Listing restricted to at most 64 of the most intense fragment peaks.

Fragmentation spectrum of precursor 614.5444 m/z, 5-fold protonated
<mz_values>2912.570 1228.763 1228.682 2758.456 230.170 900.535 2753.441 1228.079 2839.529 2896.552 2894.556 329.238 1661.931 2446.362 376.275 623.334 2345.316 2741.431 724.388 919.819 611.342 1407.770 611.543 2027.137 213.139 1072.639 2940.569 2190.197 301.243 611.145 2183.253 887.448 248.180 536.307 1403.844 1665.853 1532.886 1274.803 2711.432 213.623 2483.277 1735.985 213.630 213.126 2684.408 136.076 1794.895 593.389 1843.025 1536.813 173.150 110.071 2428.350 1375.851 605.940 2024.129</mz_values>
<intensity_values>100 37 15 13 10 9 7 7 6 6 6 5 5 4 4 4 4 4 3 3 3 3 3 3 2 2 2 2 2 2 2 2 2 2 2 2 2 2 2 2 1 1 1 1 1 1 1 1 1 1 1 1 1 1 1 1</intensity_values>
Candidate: [+229.1629]-K[+229.1629]NSK[+229.1629]EEEEYK[+229.1629]YTSC[+57.0215]K[+229.1629], good
Molecular formula: C121[13C]20H227N26[15N]5O41S; Calculated monoisotopic mass: 3067.6874 Da; Mass error: -0.6 ppm; Taxon: Homo sapiens; Neutral mass: 3067.686 Da
Annotated peaks: {"376.275": "y1 +K[+229.1629]", "536.307": "y2 +C[+57.0215]", "623.334": "y3 +S", "724.388": "y4 +T", "887.448": "y5 +Y", "1407.770": "y7 +YK[+229.1629]", "1536.813": "y8 +E", "1665.853": "y9 +E", "1794.895": "y10 +E", "1274.803": "b5", "1403.844": "b6 +E", "1532.886": "b7 +E", "1661.931": "b8 +E", "2345.316": "b11 +YK[+229.1629]Y", "2446.362": "b12 +T", "2428.350": "b12-H2O", "1375.851": "a6", "611.145": "p-NH3(5+)", "136.076": "immonium Y", "230.170": "intact tag", "611.342": "p-NH3(5+) 13C", "611.543": "p-NH3(5+) 13C2"}

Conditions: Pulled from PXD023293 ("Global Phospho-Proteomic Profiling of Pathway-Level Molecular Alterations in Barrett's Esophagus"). Species sampled: Homo sapiens. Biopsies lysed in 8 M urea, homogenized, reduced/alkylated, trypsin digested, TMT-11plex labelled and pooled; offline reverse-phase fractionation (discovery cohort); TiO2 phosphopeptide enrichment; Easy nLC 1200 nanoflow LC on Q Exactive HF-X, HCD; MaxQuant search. The digestion used trypsin. The spectra were recorded on Q Exactive HF-X. Processing: isotope clusters collapsed and converted to charge 1; other peaks left as measured.